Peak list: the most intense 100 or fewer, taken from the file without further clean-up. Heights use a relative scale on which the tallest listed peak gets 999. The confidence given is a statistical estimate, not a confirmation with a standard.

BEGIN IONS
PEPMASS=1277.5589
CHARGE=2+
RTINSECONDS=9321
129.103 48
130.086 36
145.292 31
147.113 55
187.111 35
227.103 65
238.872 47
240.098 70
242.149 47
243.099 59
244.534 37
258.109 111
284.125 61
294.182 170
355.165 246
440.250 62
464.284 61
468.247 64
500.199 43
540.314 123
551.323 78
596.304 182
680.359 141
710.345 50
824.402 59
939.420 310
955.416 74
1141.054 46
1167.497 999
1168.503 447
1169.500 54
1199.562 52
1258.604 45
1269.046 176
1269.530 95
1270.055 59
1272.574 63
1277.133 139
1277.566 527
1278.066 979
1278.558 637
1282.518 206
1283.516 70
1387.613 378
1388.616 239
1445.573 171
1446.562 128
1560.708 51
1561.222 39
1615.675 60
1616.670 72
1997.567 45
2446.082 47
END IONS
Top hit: PEGALQNNDGLYDPDC[Carbamidomethyl]DESGLFK (very high)
Mods: carbamidomethylation on C16
Calculated mass: 2553.0966 Da
Mass error: +2.6 ppm
Share of listed intensity explained: 60%
Cleavages seen: 17 of 22
From protein: Epithelial cell adhesion molecule (EPCAM, P16422)
Position in protein: 84-106
Taxon: Homo sapiens
Measured neutral mass: 2553.103 Da
Stretches of unproven order: P1-E2, G10-L11, P14-D15, C16-D17, G20-L21
Peak assignments:
m/z 147.113: y1+
m/z 294.182: y2+
m/z 464.284: y4+
m/z 551.323: y5+
m/z 680.359: y6+
m/z 955.416: y8+
m/z 1167.497: y10+
m/z 1282.518: y11+
m/z 1445.573: y12+
m/z 1615.675: y14+
m/z 227.103: b2+
m/z 284.125: b3+
m/z 355.165: b4+
m/z 468.247: b5+
m/z 596.304: b6+
m/z 710.345: b7+
m/z 824.402: b8+
m/z 939.420: b9+
m/z 1272.574: b12+
m/z 1387.613: b13+
m/z 129.103: y1-H2O+
m/z 130.086: y1-NH3+
m/z 440.250: a5+
m/z 1269.046: precursor-NH3++
m/z 240.098: internal EGA-H2O
m/z 242.149: internal LQ
m/z 258.109: internal EGA
m/z 1168.503: y10+ M+1
m/z 1169.500: y10+ M+2
m/z 1283.516: y11+ M+1
m/z 1388.616: b13+ M+1
m/z 1616.670: y14+ M+1

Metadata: The sample derives from Homo sapiens. Sample details: material: colorectal tissue, microdissected cells (FFPE); clinical group: adenoma. The peptides come from proteins digested with trypsin. The data were collected using HCD fragmentation.